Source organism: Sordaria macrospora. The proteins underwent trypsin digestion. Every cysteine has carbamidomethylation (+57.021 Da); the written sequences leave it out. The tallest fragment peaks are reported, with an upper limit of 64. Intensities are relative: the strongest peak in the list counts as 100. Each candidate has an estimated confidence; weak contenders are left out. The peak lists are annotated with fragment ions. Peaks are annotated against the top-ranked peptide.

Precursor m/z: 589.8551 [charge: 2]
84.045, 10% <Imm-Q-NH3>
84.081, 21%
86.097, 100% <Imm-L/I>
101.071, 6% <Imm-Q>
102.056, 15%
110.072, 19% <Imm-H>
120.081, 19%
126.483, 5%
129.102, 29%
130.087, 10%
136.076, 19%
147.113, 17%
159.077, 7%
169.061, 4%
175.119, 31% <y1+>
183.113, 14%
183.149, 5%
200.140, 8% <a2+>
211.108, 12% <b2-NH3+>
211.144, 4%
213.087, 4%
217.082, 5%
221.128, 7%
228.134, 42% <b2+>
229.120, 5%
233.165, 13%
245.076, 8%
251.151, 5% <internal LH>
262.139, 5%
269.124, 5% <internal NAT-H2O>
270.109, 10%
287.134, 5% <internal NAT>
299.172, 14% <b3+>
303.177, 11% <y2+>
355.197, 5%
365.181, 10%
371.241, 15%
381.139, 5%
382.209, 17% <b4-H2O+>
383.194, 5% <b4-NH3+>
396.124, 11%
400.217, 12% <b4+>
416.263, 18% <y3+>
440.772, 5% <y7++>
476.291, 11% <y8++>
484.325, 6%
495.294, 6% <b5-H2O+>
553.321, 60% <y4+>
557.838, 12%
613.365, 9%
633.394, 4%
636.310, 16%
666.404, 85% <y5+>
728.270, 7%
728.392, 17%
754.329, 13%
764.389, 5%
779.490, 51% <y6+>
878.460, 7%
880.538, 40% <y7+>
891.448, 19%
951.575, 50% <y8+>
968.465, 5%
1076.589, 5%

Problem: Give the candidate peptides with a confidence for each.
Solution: LNATILHLQR
Confidence in the match: 0.99

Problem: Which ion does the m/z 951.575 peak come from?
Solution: Ion: y8+. m/z: 951.575. Corresponds to the last 8 residues (ATILHLQR), charge 1+.

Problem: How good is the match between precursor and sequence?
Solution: Using the theoretical m/z of 589.8538, one obtains an error of +2.1 ppm.